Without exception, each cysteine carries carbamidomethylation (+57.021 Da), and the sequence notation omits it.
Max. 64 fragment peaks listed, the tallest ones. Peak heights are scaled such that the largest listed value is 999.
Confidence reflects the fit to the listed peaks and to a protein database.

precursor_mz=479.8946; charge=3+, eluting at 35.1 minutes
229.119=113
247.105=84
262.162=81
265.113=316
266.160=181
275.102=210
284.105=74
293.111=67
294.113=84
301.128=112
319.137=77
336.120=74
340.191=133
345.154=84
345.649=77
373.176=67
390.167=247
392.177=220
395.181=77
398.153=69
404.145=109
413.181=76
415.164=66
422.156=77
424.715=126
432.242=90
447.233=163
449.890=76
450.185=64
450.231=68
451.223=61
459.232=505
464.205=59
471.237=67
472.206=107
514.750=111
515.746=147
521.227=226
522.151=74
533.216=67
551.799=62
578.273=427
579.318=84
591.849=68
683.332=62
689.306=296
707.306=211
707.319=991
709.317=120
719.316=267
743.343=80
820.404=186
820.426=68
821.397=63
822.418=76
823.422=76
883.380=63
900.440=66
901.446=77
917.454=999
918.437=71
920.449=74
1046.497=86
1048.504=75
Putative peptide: VEYEPIEMYHK
Estimated confidence: high
Modifications: none | Error: -1.8 ppm | Protein: Ferredoxin--NADP reductase (NEF87_004805, A0ABY6HYA4) | Organism: Candidatus Lokiarchaeum | Neutral mass: 1436.662 Da | Order not fixed by the main ion series: V1-E2, Y9-K11
Peak identities:
- b2, 229.119
- y2-H2O, 266.160
- EY-H2O internal, 275.102
- EY internal, 293.111
- YH internal, 301.128
- y5-H2O^2+, 345.154
- y5-NH3^2+, 345.649
- YEP internal, 390.167
- b3, 392.177
- EYE-H2O internal, 404.145
- EYE internal, 422.156
- y3, 447.233
- y7-H2O^2+, 450.231
- y7^2+, 459.232
- y8-H2O^2+, 514.750
- b4, 521.227
- y4, 578.273
- y5-H2O, 689.306
- y5, 707.319
- y6, 820.404
- y7-NH3, 900.440
- y7, 917.454
- y8, 1046.497

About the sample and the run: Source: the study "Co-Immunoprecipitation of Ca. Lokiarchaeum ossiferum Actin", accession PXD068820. Source species: Candidatus Lokiarchaeum ossiferum. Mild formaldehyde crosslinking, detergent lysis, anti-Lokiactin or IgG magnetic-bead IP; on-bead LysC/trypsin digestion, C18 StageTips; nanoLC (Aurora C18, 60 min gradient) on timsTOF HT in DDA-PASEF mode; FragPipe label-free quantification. The sample: material: formaldehyde-crosslinked cell lysate; treatment: IgG beads (control); extract: immunoprecipitation, on-bead digest. Digestion enzyme: trypsin. Instrument for these spectra: timsTOF HT.